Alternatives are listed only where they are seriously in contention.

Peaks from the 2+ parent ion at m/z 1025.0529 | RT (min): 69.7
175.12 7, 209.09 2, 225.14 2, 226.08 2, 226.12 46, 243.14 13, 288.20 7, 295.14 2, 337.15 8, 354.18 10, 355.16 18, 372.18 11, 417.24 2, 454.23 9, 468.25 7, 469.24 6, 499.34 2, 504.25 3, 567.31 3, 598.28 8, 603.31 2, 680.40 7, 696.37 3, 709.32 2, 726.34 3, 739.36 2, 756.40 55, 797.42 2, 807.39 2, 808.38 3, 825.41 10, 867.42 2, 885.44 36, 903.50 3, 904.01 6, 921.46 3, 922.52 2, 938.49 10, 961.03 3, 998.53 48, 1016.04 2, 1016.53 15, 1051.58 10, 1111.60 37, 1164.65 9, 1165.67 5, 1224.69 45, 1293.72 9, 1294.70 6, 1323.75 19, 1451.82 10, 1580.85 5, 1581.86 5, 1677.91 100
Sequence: [+42.0106]-SNKPEQVLIIEPQNELR
Posterior probability: 99%
Modifications: acetylation on the N-terminus | Chemical formula: C89H149N25O30 | Mass error: +0.5 ppm | Explained intensity: 91% | Bonds covered: 13 of 16 | From protein: MSP domain-containing protein (100114006, A0A7M7G1Q1) | Position in protein: 2-18 | Precursor neutral mass: 2048.091 Da | Order taken from the database: S1-N2, P12-N14
Fragment matches:
1677.91 → y14
756.40 → y6
998.53 → y8
226.12 → internal-PQ
1224.69 → y10
1111.60 → y9
885.44 → y7
1323.75 → y11
355.16 → b3-NH3
1016.53 → parent-NH3^2
243.14 → internal-NK
372.18 → b3
825.41 → b7
354.18 → b3-H2O
1051.58 → b9
1451.82 → y12
938.49 → b8
454.23 → internal-PEQV
1164.65 → b10
598.28 → b5
680.40 → internal-PEQVLI
175.12 → y1
288.20 → y2
469.24 → b4
904.01 → y15^2 iso1
1581.86 → y13 iso1
1580.85 → y13
903.50 → y15^2
808.38 → b7-NH3
726.34 → b6
921.46 → b8-NH3
226.08 → b2-H2O
1016.04 → parent-H2O^2
709.32 → b6-NH3
807.39 → b7-H2O
797.42 → a7
867.42 → y7-H2O
739.36 → y6-NH3
417.24 → y3

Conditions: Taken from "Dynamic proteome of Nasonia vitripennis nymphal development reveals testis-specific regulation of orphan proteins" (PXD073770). Sample origin: Nasonia vitripennis. Peptides were produced with trypsin as the protease. Data were collected on Q Exactive HF.